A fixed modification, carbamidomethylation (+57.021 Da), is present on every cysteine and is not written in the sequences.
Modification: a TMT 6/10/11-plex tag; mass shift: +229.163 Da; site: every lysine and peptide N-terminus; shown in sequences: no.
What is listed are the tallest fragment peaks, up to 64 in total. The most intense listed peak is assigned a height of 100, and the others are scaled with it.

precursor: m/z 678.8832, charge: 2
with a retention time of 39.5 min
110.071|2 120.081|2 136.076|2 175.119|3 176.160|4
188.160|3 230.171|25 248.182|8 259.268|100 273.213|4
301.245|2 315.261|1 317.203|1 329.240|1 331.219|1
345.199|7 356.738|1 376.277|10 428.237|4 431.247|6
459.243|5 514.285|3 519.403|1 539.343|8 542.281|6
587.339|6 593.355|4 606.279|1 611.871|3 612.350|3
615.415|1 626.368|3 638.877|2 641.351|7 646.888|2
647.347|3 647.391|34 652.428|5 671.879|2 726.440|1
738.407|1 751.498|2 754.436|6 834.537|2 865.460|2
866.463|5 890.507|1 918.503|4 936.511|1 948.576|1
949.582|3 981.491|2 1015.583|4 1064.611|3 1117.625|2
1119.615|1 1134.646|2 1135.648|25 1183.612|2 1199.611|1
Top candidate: DNM(+15.99)VLYK
Certainty: high
Elemental formula: C55[13C]8H103N11[15N]2O17S
Monoisotopic mass: 1355.7525 Da
Bonds covered: 6 of 6
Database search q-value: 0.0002
Source protein: Protein translocase subunit SecA (secA, P28366)
What each peak is: 136.076 immonium Y, 230.171 cleaved tag, 317.203 a1+, 345.199 b1+, 376.277 y1+, 431.247 a2+, 459.243 b2+, 539.343 y2+, 542.281 b3-CH4SO+, 606.279 b3+, 641.351 b4-CH4SO+, 646.888 parent-CH4SO++, 652.428 y3+, 751.498 y4+, 754.436 b5-CH4SO+, 834.537 y5-CH4SO+, 948.576 y6-CH4SO+, 981.491 b6+

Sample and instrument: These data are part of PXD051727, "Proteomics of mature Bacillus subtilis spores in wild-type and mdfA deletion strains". Taxonomy: Bacillus subtilis PY79. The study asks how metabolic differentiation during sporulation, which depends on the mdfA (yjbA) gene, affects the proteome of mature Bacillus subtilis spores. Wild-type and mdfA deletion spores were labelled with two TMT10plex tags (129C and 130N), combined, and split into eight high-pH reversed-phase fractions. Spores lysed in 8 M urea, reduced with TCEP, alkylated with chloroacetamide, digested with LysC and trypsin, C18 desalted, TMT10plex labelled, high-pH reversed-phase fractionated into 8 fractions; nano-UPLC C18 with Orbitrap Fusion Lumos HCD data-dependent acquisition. Recorded for this sample: strain: PY79; material: mature spores; extract: high pH reversed-phase peptide fraction; fraction: 4. Peptides were generated by digestion with trypsin.